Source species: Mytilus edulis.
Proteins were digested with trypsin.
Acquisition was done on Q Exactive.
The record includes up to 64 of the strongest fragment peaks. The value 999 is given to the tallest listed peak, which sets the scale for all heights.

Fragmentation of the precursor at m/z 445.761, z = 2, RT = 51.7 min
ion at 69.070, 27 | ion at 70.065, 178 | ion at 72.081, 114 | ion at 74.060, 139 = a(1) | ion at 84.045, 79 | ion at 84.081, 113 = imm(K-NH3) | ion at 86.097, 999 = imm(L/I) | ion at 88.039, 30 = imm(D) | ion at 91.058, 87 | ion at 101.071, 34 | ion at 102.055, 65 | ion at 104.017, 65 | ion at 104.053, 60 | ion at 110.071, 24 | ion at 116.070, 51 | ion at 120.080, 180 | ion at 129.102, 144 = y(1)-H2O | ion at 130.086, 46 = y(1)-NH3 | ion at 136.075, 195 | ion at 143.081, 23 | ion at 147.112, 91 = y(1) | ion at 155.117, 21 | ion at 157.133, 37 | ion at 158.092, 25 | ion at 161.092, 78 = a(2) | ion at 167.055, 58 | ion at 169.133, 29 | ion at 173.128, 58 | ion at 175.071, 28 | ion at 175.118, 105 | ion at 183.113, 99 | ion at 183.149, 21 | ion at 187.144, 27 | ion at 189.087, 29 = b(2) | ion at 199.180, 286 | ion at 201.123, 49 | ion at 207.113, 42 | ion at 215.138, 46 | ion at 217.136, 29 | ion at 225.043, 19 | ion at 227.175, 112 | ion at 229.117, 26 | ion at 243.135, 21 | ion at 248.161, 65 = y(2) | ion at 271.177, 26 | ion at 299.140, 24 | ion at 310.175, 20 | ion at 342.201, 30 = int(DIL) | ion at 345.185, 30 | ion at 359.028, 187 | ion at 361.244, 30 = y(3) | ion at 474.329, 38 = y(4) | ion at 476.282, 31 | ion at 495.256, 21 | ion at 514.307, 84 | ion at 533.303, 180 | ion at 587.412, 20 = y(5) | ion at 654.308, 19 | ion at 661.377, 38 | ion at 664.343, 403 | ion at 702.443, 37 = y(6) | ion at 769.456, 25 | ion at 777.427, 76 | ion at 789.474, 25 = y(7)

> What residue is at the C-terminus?
Lysine, symbol K.

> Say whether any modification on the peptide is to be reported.
No reportable modification.

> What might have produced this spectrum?
* TSDILLTK, probability 90%

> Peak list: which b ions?
b2.

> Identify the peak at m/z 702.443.
m/z 702.443 is y(6): the last 6 residues (DILLTK), charge 1+.